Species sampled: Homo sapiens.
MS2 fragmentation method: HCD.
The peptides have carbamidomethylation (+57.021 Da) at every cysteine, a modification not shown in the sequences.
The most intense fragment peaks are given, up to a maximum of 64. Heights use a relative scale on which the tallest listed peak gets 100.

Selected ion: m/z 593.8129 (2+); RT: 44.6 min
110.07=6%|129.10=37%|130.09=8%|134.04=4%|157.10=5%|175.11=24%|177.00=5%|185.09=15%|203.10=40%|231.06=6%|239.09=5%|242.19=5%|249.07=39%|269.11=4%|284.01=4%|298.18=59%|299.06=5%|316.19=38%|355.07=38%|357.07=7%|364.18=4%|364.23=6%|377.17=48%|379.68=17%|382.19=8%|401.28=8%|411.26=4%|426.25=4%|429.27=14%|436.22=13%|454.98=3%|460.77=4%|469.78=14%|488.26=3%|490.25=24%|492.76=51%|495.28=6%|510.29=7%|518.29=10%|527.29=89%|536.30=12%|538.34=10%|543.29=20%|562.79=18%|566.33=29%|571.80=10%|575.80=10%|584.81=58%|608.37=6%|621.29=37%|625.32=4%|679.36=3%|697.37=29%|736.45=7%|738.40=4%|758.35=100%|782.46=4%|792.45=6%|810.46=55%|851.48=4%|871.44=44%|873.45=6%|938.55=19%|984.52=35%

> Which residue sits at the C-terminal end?
Aspartate (D).

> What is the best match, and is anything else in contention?
TTLLHMLKDD
Match confidence: 99%

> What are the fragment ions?
110.07: imm. H
134.04: y1
175.11: a2
185.09: b2-18
203.10: b2
231.06: y2-18
242.19: internal-LK
249.07: y2
269.11: internal-HM
298.18: b3-18
316.19: b3
364.23: internal-LLH
377.17: y3
379.68: y6(2+)
382.19: internal-LHM
401.28: a4
411.26: b4-18
429.27: b4
436.22: y7(2+)
460.77: b8-18(2+)
469.78: b8(2+)
488.26: internal-MLKD
490.25: y4
492.76: y8(2+)
495.28: internal-LLHM
510.29: internal-HMLK
518.29: b9-18(2+)
527.29: b9(2+)
538.34: a5
543.29: y9(2+)
566.33: b5
584.81: prec-18(2+)
621.29: y5
679.36: b6-18
697.37: b6
758.35: y6
782.46: a7
792.45: b7-18
810.46: b7
871.44: y7
938.55: b8
984.52: y8